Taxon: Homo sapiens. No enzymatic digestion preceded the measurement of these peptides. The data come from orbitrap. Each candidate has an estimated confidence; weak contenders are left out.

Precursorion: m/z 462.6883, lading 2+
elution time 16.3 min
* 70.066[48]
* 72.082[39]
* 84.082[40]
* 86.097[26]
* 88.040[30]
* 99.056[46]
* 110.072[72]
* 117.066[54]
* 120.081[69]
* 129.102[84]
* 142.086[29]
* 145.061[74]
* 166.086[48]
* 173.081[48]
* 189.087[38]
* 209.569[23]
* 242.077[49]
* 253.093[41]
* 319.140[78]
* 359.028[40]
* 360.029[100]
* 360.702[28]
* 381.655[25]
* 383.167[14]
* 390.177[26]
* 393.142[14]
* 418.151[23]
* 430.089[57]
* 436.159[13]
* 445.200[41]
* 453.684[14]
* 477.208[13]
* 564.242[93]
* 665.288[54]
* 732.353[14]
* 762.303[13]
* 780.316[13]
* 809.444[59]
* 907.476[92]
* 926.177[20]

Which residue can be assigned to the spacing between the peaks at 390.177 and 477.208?
The observed gap, 87.031, agrees with the residue mass of serine (S), 87.032.

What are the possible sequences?
GSDTSSAHY
Confidence: very high

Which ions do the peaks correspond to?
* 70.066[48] ?
* 72.082[39] ?
* 84.082[40] ?
* 86.097[26] ?
* 88.040[30] immonium D
* 99.056[46] ?
* 110.072[72] immonium H
* 117.066[54] a2
* 120.081[69] ?
* 129.102[84] ?
* 142.086[29] ?
* 145.061[74] b2
* 166.086[48] ?
* 173.081[48] ?
* 189.087[38] ?
* 209.569[23] ?
* 242.077[49] b3-18
* 253.093[41] ?
* 319.140[78] y2
* 359.028[40] ?
* 360.029[100] ?
* 360.702[28] ?
* 381.655[25] y7-18^2
* 383.167[14] internal-SSAH
* 390.177[26] y3
* 393.142[14] ?
* 418.151[23] ?
* 430.089[57] ?
* 436.159[13] ?
* 445.200[41] ?
* 453.684[14] precursor-18^2
* 477.208[13] y4
* 564.242[93] y5
* 665.288[54] y6
* 732.353[14] ?
* 762.303[13] y7-18
* 780.316[13] y7
* 809.444[59] ?
* 907.476[92] ?
* 926.177[20] ?

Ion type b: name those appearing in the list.
b2.